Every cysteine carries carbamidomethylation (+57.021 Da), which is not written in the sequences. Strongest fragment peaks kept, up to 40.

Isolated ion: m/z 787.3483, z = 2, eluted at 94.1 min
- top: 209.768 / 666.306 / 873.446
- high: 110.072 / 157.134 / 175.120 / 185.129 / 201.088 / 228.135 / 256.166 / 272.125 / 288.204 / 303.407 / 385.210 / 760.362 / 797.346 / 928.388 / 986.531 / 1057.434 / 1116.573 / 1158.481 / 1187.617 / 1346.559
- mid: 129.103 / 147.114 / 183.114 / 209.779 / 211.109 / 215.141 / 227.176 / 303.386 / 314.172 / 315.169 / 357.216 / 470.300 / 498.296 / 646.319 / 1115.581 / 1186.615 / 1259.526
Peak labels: 175.120: y1, 211.109: b2-NH3, 228.135: b2, 315.169: b3, 666.306: y5, 797.346: y6, 928.388: y7, 1057.434: y8, 1158.481: y9, 1259.526: y10, 1346.559: y11
Top candidate: LNSTTEMMPCSFR
Reliability: 99%
PTMs: only the fixed ones; Molecular formula: C64H104N18O22S3; Precursor error: +5.4 ppm; Intensity explained: 32%; Bonds covered: 8 of 12; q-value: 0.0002; Protein: Glycine cleavage system P protein (Gldc, Q9VH09); Residues: 538-550; Species: Drosophila melanogaster

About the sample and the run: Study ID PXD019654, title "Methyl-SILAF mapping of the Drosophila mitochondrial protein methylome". organism=Drosophila melanogaster. Enzymatic digestion was performed using trypsin. Ions fragmented via HCD.